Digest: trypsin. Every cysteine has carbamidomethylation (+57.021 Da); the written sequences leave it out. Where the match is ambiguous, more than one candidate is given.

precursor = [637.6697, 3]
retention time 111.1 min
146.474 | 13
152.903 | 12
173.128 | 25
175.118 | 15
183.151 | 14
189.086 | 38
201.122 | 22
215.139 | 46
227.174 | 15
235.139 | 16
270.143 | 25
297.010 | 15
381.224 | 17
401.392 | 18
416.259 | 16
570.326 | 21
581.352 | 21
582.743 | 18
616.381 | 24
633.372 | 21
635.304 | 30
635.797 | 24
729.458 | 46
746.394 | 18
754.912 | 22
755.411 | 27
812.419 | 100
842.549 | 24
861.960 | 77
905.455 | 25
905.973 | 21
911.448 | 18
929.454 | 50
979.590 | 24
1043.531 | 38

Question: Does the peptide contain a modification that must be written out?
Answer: No, none to report.

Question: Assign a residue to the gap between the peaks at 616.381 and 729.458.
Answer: For a gap of 113.077, the match is leucine or isoleucine (L/I), with residue mass 113.084.

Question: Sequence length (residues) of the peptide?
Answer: Residues: 17.

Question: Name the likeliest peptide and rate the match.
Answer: TSVDDQASQHLLSLLQR (confidence 99%)

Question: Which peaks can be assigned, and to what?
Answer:
y1 175.118
y3 416.259
y5 616.381
y6 729.458
y7 842.549
y8 979.590
y11^2 633.372
y13^2 754.912
y14^2 812.419
y15^2 861.960
b2 189.086
y13-NH3^2 746.394
b3-H2O 270.143
int LS-CO 173.128
int LS 201.122
int LL 227.174
y13^2 isotope 755.411

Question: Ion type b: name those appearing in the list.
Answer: b2.

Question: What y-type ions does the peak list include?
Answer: y1, y3, y5, y6, y7, y8, y11, y13, y14 and y15.

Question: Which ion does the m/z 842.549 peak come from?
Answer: For m/z 842.549, the assignment is y7: the last 7 residues (LLSLLQR), charge 1+.